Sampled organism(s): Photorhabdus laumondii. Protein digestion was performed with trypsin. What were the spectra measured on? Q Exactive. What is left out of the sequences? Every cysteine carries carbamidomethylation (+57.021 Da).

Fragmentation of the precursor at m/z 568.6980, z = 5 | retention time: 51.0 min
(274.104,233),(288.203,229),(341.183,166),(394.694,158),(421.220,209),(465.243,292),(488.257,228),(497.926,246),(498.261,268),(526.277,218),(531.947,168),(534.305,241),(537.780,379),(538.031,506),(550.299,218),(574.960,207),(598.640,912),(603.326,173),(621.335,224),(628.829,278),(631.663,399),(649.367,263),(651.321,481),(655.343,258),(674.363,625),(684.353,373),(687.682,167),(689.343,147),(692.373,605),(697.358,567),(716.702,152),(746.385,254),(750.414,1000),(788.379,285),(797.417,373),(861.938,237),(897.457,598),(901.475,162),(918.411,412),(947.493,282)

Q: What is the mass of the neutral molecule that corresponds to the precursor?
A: Computed: 2838.454 Da. Method: (m/z − 1.00728) × 5.

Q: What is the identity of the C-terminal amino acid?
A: Arginine, written R.

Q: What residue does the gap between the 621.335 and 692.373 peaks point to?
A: Gap: 71.038 | Match: alanine (A) | Residue mass: 71.037

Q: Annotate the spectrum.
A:
488.257 → y4
651.321 → y5 +Y
788.379 → y6 +H
394.694 → y6 2+
628.829 → y10 2+
697.358 → y11 2+ +H
465.243 → y11 3+
797.417 → y13 2+ +SL
531.947 → y13 3+
861.938 → y14 2+ +E
574.960 → y14 3+
897.457 → y15 2+ +A
598.640 → y15 3+
631.663 → y16 3+ +V
655.343 → y17 3+ +A
684.353 → y18 3+ +S
716.702 → y19 3+ +P
421.220 → b4
534.305 → b5 +L
621.335 → b6 +S
692.373 → b7 +A
947.493 → b10 +PSA
603.326 → b6-H2O
674.363 → b7-H2O
550.299 → b12-H2O 2+

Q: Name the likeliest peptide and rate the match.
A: SPVHLSAPSAVAESLHNLQLHYQANR
Estimated confidence: high, 99%

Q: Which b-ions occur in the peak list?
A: b4, b5, b6, b7 and b10.

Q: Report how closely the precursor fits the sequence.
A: The theoretical value, m/z 568.6978, yields a relative error of +0.4 ppm.

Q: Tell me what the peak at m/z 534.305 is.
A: The peak at m/z 534.305 is b5: the first 5 residues (SPVHL), charge 1+.